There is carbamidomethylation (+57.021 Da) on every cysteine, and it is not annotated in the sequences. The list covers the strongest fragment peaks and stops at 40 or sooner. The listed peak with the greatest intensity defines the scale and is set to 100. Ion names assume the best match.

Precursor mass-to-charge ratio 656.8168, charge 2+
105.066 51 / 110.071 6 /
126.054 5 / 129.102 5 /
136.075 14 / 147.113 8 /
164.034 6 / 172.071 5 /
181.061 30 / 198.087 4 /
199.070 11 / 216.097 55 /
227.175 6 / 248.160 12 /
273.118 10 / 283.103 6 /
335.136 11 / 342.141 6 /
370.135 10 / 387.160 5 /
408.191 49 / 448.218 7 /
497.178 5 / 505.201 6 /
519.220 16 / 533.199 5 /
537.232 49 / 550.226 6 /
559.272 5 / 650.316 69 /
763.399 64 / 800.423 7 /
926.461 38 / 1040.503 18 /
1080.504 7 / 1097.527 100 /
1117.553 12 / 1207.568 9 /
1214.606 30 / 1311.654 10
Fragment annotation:
  147.11 y1 +K
  248.16 y2 +T
  408.19 y3 +C
  537.23 y4 +E
  650.32 y5 +L
  763.40 y6 +L
  926.46 y7 +Y
  1040.50 y8 +N
  1097.53 y9 +G
  216.10 b2 +SQ
  273.12 b3 +G
  387.16 b4 +N
  550.23 b5 +Y
  129.10 y1-H2O
  519.22 y4-H2O
  1080.50 y9-NH3
  1207.57 y10-H2O
  198.09 b2-H2O
  199.07 b2-NH3
  370.14 b4-NH3
  533.20 b5-NH3
  172.07 int. GN
  227.18 int. LL
  335.14 int. GNY
  448.22 int. GNYL
  136.08 Y immonium
Top hit: SQGNYLLECTK
Confidence: confident, 99%
Other possibilities: none found
Elemental formula: C55H89N15O20S; Monoisotopic mass: 1311.6129 Da; Share of listed intensity explained: 76%; Backbone bonds with an ion: 9 of 10; Observed mass: 1311.619 Da; Order not fixed by the main ion series: S1-Q2

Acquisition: Proteins were proteolysed with trypsin. Measurements were performed with Orbitrap Fusion Lumos as the instrument.